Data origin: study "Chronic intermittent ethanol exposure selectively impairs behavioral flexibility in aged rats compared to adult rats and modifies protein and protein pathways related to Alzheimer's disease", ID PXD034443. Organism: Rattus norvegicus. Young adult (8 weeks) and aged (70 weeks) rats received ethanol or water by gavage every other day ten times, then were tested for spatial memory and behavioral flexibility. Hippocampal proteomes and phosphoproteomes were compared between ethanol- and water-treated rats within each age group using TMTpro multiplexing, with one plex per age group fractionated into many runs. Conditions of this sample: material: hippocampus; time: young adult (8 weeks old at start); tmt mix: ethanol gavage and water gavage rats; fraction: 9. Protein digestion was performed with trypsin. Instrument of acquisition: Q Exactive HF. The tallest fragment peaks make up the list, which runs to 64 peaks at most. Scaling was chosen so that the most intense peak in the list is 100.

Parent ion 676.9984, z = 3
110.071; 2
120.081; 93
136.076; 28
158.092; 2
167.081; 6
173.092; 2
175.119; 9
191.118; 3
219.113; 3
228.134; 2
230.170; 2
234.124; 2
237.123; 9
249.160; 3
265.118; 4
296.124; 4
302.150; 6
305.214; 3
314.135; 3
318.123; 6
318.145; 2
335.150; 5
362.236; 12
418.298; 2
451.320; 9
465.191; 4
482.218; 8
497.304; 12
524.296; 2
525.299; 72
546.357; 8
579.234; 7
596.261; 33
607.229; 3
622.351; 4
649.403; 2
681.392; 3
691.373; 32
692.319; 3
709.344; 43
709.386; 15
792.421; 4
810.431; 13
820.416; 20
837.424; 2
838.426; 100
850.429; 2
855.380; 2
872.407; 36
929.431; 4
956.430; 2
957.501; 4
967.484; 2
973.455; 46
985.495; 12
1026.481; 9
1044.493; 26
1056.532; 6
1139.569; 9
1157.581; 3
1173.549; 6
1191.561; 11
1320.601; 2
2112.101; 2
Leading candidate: [TMTpro]-GYPSEFATYLNFC[Carbamidomethyl]R
Estimated confidence: 99%
Modifications: a TMTpro tag on the N-terminus and carbamidomethylation on C13; Elemental formula: C87[13C]7H134N20[15N]2O26S; Mass error: -0.1 ppm; Share of listed intensity explained: 92%; Protein match: Casein kinase I isoform delta (Csnk1d, Q06486); Location: 243-256; Species: Rattus norvegicus; Order not shown by the fragments: none
Ions assigned:
  120.08 imm F
  136.08 imm Y
  158.09 y1-17
  173.09 internal AT
  175.12 y1
  191.12 internal FA-28
  219.11 internal FA
  228.13 internal LN
  237.12 internal TY-28
  265.12 internal TY
  296.12 internal PSE-18
  305.21 whole tag
  314.14 internal PSE
  318.12 y2-17
  335.15 y2
  362.24 b1
  465.19 y3-17
  482.22 y3
  497.30 a2
  525.30 b2
  579.23 y4-17
  596.26 y4
  622.35 b3
  681.39 a4
  691.37 b4-18
  692.32 y5-17
  709.34 y5
  709.39 b4
  810.43 a5
  820.42 b5-18
  838.43 b5
  855.38 y6-17
  872.41 y6
  956.43 y7-17
  957.50 a6
  967.48 b6-18
  973.46 y7
  985.50 b6
  1026.48 y8-18
  1044.49 y8
  1056.53 b7
  1139.57 b8-18
  1157.58 b8
  1173.55 y9-18
  1191.56 y9
  1320.60 y10